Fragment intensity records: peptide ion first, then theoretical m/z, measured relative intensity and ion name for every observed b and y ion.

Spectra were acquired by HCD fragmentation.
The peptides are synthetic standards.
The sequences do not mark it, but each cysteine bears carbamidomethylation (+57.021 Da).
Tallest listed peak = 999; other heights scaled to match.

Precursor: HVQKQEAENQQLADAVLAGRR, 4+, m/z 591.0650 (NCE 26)
175.119/98 "y1"
237.135/472 "b2"
286.685/45 "y5²⁺"
311.177/100 "b5²⁺"
365.193/109 "b3"
371.738/366 "y7²⁺"
375.698/195 "b6²⁺"
388.242/52 "y3"
411.217/184 "b7²⁺"
429.251/76 "y8²⁺"
433.249/31 "y12³⁺"
459.279/111 "y4"
464.770/379 "y9²⁺"
471.264/82 "y13³⁺"
475.738/384 "b8²⁺"
493.288/168 "b4"
521.312/670 "y10²⁺"
532.760/182 "b9²⁺"
537.957/41 "y15³⁺"
572.363/71 "y5"
585.341/999 "y11²⁺"
596.789/193 "b10²⁺"
597.299/159 "b16³⁺"
623.657/80 "y17³⁺"
649.370/500 "y12²⁺"
660.818/154 "b11²⁺"
666.356/128 "y18³⁺"
706.392/779 "y13²⁺"
709.042/507 "y19³⁺"
717.360/57 "b12²⁺"
729.714/70 "b20³⁺"
742.065/368 "y20³⁺"
750.389/65 "b6"
770.913/454 "y14²⁺"
806.432/420 "y15²⁺"
810.392/133 "b14²⁺"
821.426/49 "b7"
845.911/82 "b15²⁺"
870.953/175 "y16²⁺"
934.982/135 "y17²⁺"
950.469/77 "b8"
1064.512/41 "b9"

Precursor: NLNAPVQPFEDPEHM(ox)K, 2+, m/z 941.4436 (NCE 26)
228.134/469 "b2"
294.148/45 "y2"
342.177/418 "b3"
413.214/759 "b4"
431.207/48 "y3"
510.267/43 "b5"
609.336/55 "b6"
657.302/574 "y5"
735.340/561 "y12²⁺"
737.394/216 "b7"
770.859/229 "y13²⁺"
772.329/56 "y6"
827.880/330 "y14²⁺"
884.422/136 "y15²⁺"
1145.493/999 "y9"
1225.585/98 "b11"
1273.552/110 "y10"
1372.620/35 "y11"
1469.673/582 "y12"
1540.710/42 "y13"

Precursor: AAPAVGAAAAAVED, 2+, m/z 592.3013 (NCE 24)
134.045/220 "y1"
143.081/95 "b2"
240.134/107 "b3"
263.087/999 "y2"
311.171/281 "b4"
362.156/316 "y3"
410.240/456 "b5"
433.193/161 "y4"
467.261/211 "b6"
504.230/167 "y5"
538.298/410 "b7"
575.267/157 "y6"
609.336/480 "b8"
646.304/139 "y7"
680.373/784 "b9"
717.341/18 "y8"
751.410/433 "b10"
774.363/140 "y9"
822.447/698 "b11"
873.431/73 "y10"
921.515/422 "b12"
944.468/10 "y11"
1041.521/23 "y12"
1050.558/39 "b13"

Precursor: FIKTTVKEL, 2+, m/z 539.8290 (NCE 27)
132.102/69 "y1"
261.160/234 "b2"
389.239/237 "y3"
409.753/651 "y7²⁺"
409.760/651 "b7²⁺"
466.295/134 "y8²⁺"
474.282/510 "b8²⁺"
488.308/62 "y4"
490.302/81 "b4"
589.356/109 "y5"
591.350/50 "b5"
690.403/663 "y6"
690.419/663 "b6"
818.498/999 "y7"
818.513/999 "b7"
931.582/56 "y8"
947.556/51 "b8"

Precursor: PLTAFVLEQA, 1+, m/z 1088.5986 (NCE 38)
211.144/730 "b2"
218.114/46 "y2"
312.192/999 "b3"
347.156/12 "y3"
383.229/952 "b4"
530.297/485 "b5"
629.366/116 "b6"
742.450/13 "b7"

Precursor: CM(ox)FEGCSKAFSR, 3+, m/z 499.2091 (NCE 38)
175.119/309 "y1"
262.151/140 "y2"
304.679/25 "y5²⁺"
308.073/159 "b2"
348.195/30 "y6²⁺"
409.219/420 "y3"
428.211/84 "y7²⁺"
455.142/54 "b3"
456.721/391 "y8²⁺"
480.257/999 "y4"
521.243/235 "y9²⁺"
584.184/27 "b4"
594.777/257 "y10²⁺"
608.352/237 "y5"
668.295/22 "y11²⁺"
695.383/420 "y6"
855.414/74 "y7"
912.436/369 "y8"
1041.478/116 "y9"